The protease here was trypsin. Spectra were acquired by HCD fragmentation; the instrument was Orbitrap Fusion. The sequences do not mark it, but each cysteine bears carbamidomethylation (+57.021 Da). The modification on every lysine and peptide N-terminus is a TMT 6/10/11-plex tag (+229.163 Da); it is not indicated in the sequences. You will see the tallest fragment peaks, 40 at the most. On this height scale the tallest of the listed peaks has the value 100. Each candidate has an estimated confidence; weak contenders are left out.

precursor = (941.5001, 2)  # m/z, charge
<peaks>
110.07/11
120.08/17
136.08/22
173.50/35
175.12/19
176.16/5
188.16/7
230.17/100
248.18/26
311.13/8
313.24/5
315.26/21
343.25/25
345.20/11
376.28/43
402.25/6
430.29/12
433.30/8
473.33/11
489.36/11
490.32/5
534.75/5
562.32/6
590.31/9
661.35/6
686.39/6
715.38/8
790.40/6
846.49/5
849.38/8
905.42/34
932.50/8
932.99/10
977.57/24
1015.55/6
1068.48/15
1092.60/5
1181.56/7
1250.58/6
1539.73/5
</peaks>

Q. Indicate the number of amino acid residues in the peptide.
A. Residue count: 14.

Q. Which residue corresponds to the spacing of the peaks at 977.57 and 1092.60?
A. Taking the difference yields 115.03, in agreement with aspartate (D), residue mass 115.03.

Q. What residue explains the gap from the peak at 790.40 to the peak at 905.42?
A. Here the gap is 115.02, a match for aspartate (D) with its residue mass of 115.03.

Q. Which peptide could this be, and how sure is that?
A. LSCAEDYLSLVLNR (almost certain)

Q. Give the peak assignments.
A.
mz,ion
136.08,imm(Y)
175.12,y1
230.17,whole tag
315.26,a1
343.25,b1
402.25,y3
430.29,b2
562.32,a3
590.31,b3
661.35,b4
790.40,b5
905.42,b6
932.50,precursor-H2O^2
932.99,precursor-NH3^2
977.57,y8
1068.48,b7
1092.60,y9
1181.56,b8
1250.58,b9-H2O
1539.73,y13

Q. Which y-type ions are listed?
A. y1, y3, y8, y9 and y13.

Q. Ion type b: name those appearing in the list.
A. b1, b2, b3, b4, b5, b6, b7 and b8.